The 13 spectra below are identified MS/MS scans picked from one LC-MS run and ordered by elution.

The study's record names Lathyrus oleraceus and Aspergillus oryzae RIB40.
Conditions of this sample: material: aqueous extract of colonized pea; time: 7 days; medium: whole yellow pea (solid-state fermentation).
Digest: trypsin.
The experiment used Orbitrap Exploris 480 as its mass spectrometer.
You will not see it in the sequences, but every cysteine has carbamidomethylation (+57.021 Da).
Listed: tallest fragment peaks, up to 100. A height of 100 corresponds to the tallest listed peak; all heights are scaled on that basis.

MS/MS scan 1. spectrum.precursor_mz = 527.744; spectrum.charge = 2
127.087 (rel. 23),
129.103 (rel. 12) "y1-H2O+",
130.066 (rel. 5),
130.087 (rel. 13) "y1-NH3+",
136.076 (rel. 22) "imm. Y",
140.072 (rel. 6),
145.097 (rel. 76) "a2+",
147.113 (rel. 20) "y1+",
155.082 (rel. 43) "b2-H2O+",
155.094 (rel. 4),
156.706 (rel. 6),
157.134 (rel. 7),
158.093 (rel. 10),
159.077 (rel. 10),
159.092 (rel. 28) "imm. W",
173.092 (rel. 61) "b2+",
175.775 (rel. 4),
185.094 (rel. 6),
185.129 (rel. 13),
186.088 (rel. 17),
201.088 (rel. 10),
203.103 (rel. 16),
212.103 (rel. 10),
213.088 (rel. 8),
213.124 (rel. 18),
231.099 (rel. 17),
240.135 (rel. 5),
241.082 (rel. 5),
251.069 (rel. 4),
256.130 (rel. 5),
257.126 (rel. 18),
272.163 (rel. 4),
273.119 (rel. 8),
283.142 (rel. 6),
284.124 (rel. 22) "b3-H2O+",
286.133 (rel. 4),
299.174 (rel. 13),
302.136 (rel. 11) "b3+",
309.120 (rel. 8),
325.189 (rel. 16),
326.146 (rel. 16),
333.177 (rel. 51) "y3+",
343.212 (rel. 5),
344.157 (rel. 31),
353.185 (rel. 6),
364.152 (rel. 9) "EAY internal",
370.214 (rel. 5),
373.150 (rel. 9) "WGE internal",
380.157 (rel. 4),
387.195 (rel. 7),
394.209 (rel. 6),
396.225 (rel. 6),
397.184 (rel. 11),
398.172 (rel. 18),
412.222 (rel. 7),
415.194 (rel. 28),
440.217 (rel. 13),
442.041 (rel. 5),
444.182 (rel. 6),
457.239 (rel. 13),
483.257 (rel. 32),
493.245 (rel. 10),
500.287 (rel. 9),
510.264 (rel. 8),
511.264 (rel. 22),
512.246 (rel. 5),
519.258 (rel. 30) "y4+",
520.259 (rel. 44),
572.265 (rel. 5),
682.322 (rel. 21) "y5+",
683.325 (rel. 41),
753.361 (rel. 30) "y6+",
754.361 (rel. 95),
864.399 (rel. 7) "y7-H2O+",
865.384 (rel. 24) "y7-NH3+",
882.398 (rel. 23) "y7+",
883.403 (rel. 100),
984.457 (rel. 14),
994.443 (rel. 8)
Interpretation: ATEAYWGEK, probability 99%

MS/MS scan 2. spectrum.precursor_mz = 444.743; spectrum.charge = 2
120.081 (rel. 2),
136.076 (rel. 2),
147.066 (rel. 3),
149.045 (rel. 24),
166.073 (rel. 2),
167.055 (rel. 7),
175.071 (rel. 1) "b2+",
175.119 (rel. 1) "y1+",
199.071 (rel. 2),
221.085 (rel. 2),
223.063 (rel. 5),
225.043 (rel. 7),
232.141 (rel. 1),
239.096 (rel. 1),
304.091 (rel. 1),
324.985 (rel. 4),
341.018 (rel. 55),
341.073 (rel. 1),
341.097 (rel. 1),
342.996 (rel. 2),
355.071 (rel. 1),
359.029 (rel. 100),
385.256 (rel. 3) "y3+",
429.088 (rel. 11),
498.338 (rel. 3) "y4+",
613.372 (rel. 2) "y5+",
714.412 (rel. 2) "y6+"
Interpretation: SSTDLPLR, probability 90%

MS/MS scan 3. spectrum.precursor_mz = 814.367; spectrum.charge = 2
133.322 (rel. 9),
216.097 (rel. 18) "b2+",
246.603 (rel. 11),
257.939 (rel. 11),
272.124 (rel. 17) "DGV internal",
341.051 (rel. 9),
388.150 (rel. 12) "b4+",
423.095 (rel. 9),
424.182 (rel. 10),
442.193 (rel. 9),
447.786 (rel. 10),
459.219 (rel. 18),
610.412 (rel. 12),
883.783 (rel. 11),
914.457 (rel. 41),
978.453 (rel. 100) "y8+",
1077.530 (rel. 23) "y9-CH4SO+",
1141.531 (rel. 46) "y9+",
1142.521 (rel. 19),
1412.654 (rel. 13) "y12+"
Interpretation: SQDGVYPSLEEM(ox)TR, probability 90%

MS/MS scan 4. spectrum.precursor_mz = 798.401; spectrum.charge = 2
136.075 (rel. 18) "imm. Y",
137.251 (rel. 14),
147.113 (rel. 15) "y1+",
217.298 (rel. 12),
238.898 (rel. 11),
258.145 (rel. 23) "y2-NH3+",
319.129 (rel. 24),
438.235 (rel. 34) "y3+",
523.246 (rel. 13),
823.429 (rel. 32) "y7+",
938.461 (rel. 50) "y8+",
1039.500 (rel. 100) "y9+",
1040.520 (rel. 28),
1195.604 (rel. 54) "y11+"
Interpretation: ADLTGVTDGQSLYQK, probability 90%

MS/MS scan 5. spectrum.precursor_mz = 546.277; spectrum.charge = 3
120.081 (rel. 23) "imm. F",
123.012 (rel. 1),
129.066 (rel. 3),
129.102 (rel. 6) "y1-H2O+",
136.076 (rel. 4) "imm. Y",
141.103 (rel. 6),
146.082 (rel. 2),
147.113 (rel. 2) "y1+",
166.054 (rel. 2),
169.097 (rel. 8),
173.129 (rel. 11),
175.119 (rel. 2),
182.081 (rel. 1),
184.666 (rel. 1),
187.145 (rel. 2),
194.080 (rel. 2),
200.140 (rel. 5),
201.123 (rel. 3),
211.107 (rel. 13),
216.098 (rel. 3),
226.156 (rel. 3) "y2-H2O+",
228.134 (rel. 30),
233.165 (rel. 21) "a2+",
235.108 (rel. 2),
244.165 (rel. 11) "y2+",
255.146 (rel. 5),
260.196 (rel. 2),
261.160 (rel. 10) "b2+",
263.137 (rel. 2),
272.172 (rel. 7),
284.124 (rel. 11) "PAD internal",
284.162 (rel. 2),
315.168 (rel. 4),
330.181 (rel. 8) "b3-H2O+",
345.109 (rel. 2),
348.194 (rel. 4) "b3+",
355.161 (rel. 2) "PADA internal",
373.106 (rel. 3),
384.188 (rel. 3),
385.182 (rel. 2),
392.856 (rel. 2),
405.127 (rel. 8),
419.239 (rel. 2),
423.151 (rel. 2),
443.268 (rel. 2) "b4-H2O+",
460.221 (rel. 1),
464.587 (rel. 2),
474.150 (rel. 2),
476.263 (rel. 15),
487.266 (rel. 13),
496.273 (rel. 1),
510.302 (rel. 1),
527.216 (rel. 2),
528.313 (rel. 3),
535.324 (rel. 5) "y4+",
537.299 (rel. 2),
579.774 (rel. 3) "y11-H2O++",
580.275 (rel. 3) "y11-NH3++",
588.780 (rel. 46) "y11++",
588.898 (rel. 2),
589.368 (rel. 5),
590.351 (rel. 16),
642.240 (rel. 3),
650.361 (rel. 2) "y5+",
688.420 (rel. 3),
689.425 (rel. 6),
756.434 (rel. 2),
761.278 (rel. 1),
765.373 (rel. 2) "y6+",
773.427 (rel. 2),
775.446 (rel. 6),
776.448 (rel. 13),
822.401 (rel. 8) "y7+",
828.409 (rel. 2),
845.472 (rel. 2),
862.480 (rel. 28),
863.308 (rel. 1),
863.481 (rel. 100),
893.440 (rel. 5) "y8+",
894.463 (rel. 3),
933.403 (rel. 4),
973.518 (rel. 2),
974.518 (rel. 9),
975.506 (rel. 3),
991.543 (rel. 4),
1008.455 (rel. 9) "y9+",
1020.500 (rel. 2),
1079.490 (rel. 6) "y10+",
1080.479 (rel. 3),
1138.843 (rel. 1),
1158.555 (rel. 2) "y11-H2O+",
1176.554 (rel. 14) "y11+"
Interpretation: LFSIPADAGDDYKPK, probability 99%
Another precursor seems to contribute: VQSSVLGFPR, 2+, precursor 545.31. Ions: y1+ 175.12, b2+ 228.13, y2+ 272.17, b3+ 315.17, y3+ 419.24, y4+ 476.26, y7+ 775.45, y8+ 862.48

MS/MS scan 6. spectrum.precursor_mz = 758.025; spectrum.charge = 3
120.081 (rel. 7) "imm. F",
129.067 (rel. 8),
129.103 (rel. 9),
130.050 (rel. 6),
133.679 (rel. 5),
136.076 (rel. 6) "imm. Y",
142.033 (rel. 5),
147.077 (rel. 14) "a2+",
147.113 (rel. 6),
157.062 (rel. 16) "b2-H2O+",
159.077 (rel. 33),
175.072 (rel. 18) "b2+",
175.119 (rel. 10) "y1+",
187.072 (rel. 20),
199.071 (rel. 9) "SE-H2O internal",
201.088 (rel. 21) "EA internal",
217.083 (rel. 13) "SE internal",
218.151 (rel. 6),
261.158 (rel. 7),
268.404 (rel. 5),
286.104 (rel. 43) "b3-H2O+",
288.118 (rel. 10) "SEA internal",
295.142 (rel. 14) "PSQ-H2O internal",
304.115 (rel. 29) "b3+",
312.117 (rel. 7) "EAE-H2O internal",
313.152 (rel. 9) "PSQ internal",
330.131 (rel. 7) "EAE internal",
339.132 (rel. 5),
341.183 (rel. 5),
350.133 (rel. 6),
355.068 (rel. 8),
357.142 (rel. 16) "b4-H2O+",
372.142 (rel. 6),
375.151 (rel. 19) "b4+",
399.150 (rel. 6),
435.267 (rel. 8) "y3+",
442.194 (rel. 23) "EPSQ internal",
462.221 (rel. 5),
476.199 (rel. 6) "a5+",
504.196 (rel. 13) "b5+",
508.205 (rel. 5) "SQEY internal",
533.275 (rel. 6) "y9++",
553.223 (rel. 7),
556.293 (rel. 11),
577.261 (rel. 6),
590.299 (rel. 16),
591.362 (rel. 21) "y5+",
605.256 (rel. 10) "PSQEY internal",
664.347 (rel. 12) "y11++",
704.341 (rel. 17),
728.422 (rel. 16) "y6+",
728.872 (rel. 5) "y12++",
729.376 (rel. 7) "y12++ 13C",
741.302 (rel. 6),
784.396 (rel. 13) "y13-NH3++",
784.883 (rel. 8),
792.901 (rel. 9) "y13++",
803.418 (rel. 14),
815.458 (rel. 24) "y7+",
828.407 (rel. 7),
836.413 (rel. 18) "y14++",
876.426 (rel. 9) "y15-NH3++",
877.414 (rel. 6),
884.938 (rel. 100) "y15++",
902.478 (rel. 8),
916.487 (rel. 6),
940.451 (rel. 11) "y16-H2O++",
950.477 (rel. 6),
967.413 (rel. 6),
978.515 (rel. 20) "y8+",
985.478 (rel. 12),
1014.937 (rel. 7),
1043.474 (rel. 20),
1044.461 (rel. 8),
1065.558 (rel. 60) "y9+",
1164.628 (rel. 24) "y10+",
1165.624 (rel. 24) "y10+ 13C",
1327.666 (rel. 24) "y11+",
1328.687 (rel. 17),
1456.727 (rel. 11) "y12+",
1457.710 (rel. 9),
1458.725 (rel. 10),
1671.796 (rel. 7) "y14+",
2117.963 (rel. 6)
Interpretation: SSEAEPSQEYVSYSHGVFLR, probability 99%

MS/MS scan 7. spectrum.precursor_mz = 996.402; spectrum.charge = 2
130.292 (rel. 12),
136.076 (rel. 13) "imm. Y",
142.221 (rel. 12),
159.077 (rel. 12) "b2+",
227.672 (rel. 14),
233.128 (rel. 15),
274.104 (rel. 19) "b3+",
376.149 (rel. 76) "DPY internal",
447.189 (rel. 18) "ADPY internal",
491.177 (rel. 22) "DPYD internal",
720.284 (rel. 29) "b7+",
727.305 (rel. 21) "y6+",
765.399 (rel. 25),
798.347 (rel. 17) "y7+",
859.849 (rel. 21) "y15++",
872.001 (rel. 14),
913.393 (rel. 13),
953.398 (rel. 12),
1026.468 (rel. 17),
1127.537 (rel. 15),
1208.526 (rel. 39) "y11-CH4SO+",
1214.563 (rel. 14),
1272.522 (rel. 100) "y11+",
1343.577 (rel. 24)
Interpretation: SADPYDAPDFDAGFM(ox)NDK, probability 90%

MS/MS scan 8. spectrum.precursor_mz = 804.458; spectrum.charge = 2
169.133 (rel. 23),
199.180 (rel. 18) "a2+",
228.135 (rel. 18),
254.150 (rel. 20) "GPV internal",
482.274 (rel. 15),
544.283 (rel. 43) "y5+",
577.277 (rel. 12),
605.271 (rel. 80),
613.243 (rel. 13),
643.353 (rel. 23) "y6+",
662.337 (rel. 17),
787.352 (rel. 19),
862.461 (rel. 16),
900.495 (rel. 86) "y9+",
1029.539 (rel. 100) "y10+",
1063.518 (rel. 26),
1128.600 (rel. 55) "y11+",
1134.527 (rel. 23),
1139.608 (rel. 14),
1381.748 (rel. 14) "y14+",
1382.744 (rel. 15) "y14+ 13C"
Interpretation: LLGPVVEGTVVPNGTR, probability 90%

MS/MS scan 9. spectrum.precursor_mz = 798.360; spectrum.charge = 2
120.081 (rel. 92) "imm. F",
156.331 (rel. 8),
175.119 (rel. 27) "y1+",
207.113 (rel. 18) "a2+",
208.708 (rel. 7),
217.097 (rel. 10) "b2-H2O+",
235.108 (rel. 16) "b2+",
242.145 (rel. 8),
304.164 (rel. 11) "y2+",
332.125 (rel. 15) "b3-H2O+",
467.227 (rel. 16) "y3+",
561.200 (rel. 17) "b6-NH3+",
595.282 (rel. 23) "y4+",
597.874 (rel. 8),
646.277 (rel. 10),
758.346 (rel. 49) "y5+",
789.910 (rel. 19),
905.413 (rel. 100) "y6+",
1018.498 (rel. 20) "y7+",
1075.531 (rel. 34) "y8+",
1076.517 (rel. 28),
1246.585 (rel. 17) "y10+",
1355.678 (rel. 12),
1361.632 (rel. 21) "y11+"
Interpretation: FSDGNGLFYQYER, probability 99%

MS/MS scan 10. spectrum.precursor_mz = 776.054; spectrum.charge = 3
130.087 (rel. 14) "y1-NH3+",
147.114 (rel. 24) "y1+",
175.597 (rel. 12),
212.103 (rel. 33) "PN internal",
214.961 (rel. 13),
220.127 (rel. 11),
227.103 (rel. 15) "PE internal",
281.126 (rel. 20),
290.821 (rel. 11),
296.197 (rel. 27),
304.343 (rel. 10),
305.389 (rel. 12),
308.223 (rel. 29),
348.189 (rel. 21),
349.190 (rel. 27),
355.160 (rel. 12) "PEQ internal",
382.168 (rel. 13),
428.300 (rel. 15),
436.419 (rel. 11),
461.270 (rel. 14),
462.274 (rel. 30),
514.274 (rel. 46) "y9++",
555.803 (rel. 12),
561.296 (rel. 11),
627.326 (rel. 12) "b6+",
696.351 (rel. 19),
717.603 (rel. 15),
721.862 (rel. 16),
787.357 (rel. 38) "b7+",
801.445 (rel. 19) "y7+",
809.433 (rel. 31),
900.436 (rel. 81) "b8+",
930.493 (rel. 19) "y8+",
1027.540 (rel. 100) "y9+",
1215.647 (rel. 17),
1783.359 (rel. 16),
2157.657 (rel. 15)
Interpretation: TGLHFACIPNSTPEQIDQAVK, probability 90%

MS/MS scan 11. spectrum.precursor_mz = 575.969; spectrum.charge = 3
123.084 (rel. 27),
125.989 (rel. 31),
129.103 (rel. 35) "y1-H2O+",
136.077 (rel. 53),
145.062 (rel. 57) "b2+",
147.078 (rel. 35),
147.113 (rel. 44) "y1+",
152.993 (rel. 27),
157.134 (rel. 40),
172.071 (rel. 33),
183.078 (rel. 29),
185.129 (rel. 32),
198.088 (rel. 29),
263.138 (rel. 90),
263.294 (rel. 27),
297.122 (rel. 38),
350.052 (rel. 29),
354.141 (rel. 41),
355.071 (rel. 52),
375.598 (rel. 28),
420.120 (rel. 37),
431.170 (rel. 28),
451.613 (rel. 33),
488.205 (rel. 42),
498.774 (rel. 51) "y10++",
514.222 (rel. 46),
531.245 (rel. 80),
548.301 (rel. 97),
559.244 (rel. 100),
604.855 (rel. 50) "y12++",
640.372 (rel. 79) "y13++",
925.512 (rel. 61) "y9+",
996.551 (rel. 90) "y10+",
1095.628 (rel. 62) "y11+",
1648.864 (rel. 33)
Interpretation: SGNGMAIVAGHIDALTAK, probability 90%

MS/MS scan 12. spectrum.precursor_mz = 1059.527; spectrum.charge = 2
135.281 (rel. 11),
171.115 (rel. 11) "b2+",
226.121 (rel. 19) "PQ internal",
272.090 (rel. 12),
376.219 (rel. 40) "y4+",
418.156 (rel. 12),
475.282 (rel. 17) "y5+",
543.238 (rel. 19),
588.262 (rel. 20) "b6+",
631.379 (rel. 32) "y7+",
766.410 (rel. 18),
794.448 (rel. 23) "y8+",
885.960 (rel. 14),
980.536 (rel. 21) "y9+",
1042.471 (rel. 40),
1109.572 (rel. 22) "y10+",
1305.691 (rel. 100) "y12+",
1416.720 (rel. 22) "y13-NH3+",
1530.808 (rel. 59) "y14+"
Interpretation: VATSDNPQPVEWYGVVTAGK, probability 90%

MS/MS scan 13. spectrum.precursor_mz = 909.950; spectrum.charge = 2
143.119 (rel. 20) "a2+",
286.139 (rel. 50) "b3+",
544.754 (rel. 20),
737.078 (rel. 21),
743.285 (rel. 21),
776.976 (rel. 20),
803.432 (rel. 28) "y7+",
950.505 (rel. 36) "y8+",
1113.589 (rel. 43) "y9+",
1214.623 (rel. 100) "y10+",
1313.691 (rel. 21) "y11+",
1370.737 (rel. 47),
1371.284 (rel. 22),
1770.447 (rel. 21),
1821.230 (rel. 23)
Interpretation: AVDYGVTYFQNLSSVR, probability 90%